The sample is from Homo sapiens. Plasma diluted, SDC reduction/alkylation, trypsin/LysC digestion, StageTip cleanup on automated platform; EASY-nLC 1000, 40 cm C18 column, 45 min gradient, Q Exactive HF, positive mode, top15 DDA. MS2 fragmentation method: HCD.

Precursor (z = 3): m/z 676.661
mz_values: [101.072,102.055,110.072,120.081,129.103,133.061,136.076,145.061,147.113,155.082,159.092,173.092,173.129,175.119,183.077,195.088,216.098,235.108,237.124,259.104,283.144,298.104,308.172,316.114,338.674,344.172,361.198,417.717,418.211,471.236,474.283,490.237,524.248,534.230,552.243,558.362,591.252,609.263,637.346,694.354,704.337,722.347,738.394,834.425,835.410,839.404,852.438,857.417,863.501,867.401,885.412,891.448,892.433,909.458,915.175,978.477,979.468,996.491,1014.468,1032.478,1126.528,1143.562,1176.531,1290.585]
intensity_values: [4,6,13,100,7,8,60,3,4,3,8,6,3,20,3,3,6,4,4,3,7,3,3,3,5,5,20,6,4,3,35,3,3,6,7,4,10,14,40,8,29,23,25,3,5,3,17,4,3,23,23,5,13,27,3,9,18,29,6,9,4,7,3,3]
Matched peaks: {"175.119": "y1 +R", "361.198": "y2 +W", "474.283": "y3 +L", "637.346": "y4 +Y", "738.394": "y5 +T", "852.438": "y6 +N", "909.458": "y7 +G", "996.491": "y8 +S", "1143.562": "y9 +F", "316.114": "b3 +EAD", "552.243": "b5 +VH", "609.263": "b6 +G", "722.347": "b7 +I", "885.412": "b8 +Y", "1032.478": "b9 +F", "1176.531": "b11 +SG", "1290.585": "b12 +N", "344.172": "y2-NH3", "834.425": "y6-H2O", "835.410": "y6-NH3", "417.717": "y6-H2O²⁺", "418.211": "y6-NH3²⁺", "891.448": "y7-H2O", "892.433": "y7-NH3", "978.477": "y8-H2O", "979.468": "y8-NH3", "490.237": "y8-NH3²⁺", "1126.528": "y9-NH3", "183.077": "b2-H2O", "298.104": "b3-H2O", "534.230": "b5-H2O", "591.252": "b6-H2O", "704.337": "b7-H2O", "867.401": "b8-H2O", "1014.468": "b9-H2O", "102.055": "a1", "173.092": "a2", "524.248": "a5", "694.354": "a7", "857.417": "a8", "145.061": "int(SG)", "195.088": "int(HG)", "216.098": "int(NT)", "235.108": "int(FS)", "259.104": "int(SGN)", "308.172": "int(HGI)", "471.236": "int(HGIY)", "110.072": "Imm-H", "120.081": "Imm-F", "136.076": "Imm-Y", "159.092": "Imm-W"}
Top hit: EADVHGIYFSGNTYLWR, secure
Monoisotopic mass: 2026.9537 Da; Backbone bonds with an ion: 13 of 16; Protein match: Ceruloplasmin (CP, P00450); Residues: 652-668; Species: Homo sapiens; Precursor neutral mass: 2026.961 Da